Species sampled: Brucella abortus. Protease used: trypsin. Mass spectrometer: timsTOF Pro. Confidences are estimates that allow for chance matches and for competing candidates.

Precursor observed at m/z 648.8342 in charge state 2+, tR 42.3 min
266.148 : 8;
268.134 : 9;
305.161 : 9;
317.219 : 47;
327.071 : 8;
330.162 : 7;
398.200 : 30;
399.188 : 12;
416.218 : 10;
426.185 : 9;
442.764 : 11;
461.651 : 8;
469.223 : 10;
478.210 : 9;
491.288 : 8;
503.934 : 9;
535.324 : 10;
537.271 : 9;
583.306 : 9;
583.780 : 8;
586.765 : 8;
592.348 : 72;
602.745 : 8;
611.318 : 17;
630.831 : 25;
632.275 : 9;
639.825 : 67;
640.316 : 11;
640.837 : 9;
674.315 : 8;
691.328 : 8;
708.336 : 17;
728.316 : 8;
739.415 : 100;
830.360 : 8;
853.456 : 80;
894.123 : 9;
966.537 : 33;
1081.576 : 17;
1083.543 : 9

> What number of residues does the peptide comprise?
Residues: 13.

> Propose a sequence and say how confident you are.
{"GGTDLNFGAFGLK": "99%"}

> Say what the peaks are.
y3 = 317.219, y5 = 535.324, y11-NH3 2+ = 583.306, y6 = 592.348, y12-H2O 2+ = 611.318, parent-H2O 2+ = 639.825, parent-NH3 2+ = 640.316, y7 = 739.415, y8 = 853.456, y9 = 966.537, y10 = 1081.576

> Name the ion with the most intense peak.
The m/z 739.415 peak is y7, meaning the last 7 residues (FGAFGLK), charge 1+.

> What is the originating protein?
Large ribosomal subunit protein uL16 (rplP, P0C0Z3), residues 23 to 35.